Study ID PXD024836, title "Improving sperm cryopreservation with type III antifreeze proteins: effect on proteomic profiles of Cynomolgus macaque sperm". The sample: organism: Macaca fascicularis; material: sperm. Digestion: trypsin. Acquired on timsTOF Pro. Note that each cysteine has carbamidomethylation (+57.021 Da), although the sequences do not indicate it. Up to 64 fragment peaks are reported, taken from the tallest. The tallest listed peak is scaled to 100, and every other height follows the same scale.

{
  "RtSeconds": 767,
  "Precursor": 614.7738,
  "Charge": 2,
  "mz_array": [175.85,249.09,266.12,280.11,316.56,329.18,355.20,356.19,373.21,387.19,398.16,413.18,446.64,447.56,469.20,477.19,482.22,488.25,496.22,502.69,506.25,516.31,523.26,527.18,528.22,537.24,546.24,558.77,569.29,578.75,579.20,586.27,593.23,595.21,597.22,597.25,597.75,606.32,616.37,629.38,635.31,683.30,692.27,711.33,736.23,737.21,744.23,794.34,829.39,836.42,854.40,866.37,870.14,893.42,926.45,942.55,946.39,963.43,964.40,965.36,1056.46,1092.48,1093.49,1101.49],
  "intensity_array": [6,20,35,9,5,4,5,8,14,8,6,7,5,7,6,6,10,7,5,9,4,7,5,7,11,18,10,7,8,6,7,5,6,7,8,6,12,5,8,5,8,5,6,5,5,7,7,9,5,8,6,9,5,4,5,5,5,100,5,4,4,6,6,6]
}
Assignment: HQPACFDTPR - very strong
PTMs: only the fixed ones
Calculated monoisotopic mass: 1227.5455 Da
Precursor mass error: -10.1 ppm
Share of listed intensity explained: 43%
Cleavages seen: 6 of 9
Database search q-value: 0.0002
Peptide ends: one end was not made by the enzyme
Residues whose order the peaks leave open: A4-C5, T8-R10
What each peak is: b2-NH3 249.09; b2 266.12; y3-H2O 355.20; y3-NH3 356.19; y3 373.21; y8++ 482.22; y4 488.25; y9-H2O++ 537.24; y9++ 546.24; y5 635.31; y7 866.37; y8 963.43